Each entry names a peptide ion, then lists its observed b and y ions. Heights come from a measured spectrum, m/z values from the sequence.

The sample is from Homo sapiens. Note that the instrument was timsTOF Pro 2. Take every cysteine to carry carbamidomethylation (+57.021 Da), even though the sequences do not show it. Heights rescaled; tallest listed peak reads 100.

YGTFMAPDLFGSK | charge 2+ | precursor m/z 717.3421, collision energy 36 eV
438.235 35 y4
469.208 94 b4
763.398 92 y7
834.436 60 y8
965.476 66 y9
1112.544 100 y10

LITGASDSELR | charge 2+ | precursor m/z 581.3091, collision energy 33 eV
227.175 20 b2
328.223 15 b3
385.245 18 b4
417.246 21 y3
504.278 15 y4
543.314 16 b6
619.305 21 y5
706.337 87 y6
777.374 40 y7
834.395 35 y8
935.443 100 y9
1048.527 23 y10

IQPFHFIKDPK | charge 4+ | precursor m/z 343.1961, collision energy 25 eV
244.166 100 y2
339.203 94 b3
487.287 50 y4
623.330 58 b5
747.440 70 y6
770.398 56 b6
884.499 62 y7

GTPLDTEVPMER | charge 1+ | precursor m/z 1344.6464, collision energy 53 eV
631.323 100 y5
714.330 30 b7
760.366 33 y6
813.399 74 b8
861.413 34 y7
910.452 21 b9
1186.577 42 y10

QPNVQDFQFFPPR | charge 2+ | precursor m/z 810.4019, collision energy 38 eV
369.224 100 y3
516.293 99 y4
791.420 93 y6
938.488 71 y7
1053.515 50 y8
1181.574 28 y9